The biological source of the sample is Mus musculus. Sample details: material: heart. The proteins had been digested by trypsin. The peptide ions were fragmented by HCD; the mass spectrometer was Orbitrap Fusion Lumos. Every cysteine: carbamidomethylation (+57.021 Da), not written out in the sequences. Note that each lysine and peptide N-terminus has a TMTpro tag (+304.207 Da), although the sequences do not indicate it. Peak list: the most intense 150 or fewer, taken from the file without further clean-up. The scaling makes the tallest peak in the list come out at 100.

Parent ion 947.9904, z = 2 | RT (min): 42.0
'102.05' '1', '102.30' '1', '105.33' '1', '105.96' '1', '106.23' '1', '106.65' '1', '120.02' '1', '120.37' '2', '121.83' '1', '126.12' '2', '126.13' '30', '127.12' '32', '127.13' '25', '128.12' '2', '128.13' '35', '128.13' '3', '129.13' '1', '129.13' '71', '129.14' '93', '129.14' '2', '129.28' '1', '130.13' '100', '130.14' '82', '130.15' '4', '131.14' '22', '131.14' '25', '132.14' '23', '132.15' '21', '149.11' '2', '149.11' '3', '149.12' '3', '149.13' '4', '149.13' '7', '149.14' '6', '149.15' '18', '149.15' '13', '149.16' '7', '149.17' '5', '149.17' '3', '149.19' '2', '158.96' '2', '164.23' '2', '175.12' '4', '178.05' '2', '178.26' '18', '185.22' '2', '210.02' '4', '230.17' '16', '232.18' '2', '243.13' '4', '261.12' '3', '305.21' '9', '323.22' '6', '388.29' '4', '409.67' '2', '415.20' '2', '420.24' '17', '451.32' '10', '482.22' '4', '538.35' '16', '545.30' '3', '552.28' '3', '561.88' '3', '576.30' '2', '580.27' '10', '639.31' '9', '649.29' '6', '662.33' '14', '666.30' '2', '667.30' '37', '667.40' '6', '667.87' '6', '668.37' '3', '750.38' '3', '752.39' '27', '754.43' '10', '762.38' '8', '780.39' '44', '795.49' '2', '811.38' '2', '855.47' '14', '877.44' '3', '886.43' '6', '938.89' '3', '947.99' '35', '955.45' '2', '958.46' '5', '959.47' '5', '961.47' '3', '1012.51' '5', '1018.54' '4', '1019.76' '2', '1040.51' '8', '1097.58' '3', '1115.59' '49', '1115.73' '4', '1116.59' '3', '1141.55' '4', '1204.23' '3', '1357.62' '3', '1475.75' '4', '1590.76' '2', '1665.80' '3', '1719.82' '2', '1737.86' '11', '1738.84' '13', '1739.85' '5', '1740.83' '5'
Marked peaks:
y1 451.32
y2 538.35
y3 667.40
y4 754.43
y5 855.47
y6 1018.54
y7 1115.59
y10 1475.75
b1 420.24
b2 580.27
b3 667.30
b4 780.39
b5 877.44
b6 1040.51
b7 1141.55
b9 1357.62
y7-H2O 1097.58
b3-H2O 649.29
b4-H2O 762.38
a2 552.28
a3 639.31
a4 752.39
a6 1012.51
precursor^2 947.99
PY internal 261.12
E immonium 102.05
intact tag 305.21
reporter ion 126.12
reporter ion 126.13
reporter ion 127.12
reporter ion 127.13
reporter ion 128.12
reporter ion 128.13
reporter ion 128.13
reporter ion 129.13
reporter ion 129.13
reporter ion 129.14
reporter ion 129.14
reporter ion 130.13
reporter ion 130.14
reporter ion 130.15
reporter ion 131.14
reporter ion 131.14
reporter ion 132.14
reporter ion 132.15
y7+i 1116.59
Best candidate: DCSLPYTSESK
Estimated probability: 99%
Modifications: only the fixed ones
Molecular formula: C69[13C]14H133N15[15N]4O28S
Theoretical neutral mass: 1893.9639 Da
Cleavages seen: 10 of 10
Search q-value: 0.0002
Precursor neutral mass: 1893.966 Da